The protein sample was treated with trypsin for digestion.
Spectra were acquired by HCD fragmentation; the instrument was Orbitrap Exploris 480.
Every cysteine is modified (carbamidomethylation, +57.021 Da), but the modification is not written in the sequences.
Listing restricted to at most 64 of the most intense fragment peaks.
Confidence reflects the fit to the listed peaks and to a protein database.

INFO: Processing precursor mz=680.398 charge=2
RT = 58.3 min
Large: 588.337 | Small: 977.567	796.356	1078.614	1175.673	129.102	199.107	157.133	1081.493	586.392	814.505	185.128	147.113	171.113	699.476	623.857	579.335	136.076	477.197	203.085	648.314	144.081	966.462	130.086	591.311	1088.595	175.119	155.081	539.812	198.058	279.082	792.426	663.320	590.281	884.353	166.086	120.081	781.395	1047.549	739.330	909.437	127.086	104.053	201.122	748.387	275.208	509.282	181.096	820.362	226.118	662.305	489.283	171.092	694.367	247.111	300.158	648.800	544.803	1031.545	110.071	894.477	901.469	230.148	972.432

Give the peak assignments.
[(147.113, "y1"), (275.208, "y2"), (586.392, "y5"), (699.476, "y6"), (814.505, "y7"), (977.567, "y8"), (489.283, "y8^2+"), (1078.614, "y9"), (539.812, "y9^2+"), (1175.673, "y10"), (588.337, "y10^2+"), (623.857, "y11^2+"), (185.128, "b2"), (129.102, "y1-H2O"), (130.086, "y1-NH3"), (579.335, "y10-H2O^2+"), (157.133, "a2"), (171.113, "internal PT-CO"), (181.096, "internal PT-H2O"), (199.107, "internal PT"), (230.148, "internal TK"), (477.197, "internal PTYD"), (590.281, "internal PTYDL"), (136.076, "imm Y")]

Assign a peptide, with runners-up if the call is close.
LAPTYDLPLTKK (prob. 99%)
Looks chimeric with: VM[Oxidation]AVEPTDSPVLSGGAPGAHK, charge 3, m/z 679.34; its peaks: b2 247.111, y5 509.282, y8 694.367, y9 781.395, y10 894.477